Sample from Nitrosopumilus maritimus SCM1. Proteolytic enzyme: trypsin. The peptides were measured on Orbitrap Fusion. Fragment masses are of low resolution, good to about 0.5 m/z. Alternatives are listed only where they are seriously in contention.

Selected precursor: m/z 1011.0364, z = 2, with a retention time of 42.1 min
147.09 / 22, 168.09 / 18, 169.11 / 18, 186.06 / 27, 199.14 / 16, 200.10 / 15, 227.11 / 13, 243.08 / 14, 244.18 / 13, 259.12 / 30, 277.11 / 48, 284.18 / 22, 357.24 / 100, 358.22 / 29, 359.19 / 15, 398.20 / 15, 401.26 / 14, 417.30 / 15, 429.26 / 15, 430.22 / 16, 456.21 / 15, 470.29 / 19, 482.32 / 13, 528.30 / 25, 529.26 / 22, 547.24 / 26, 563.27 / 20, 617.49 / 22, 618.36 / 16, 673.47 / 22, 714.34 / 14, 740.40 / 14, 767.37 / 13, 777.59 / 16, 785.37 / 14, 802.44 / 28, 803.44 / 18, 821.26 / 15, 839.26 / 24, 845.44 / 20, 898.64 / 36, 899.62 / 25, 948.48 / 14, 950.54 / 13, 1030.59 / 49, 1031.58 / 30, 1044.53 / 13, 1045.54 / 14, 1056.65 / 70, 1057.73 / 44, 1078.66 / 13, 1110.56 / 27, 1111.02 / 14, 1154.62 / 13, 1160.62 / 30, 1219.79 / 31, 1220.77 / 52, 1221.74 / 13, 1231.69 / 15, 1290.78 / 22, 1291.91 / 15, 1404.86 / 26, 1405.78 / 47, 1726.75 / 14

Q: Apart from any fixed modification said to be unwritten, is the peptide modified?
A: Nope.

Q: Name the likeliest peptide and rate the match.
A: {"STIDEANAYGTPAIFIPIK": "confident"}

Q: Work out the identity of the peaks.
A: y3 at 357.24 | y10 at 1056.65 | b12 at 1220.77 | y10 isotope at 1057.73 | y8 at 898.64 | y11 at 1219.79 | y3 isotope at 358.22 | b8 at 802.44 | y13 at 1404.86 | y8 isotope at 899.62 | b5-H2O at 528.30 | b3-H2O at 284.18 | y12 at 1290.78 | y1 at 147.09 | y5 at 617.49 | y4 at 470.29 | b8 isotope at 803.44 | y12 isotope at 1291.91 | b4 at 417.30 | b7-NH3 at 714.34 | b9-NH3 at 948.48 | b8-NH3 at 785.37 | b12 isotope at 1221.74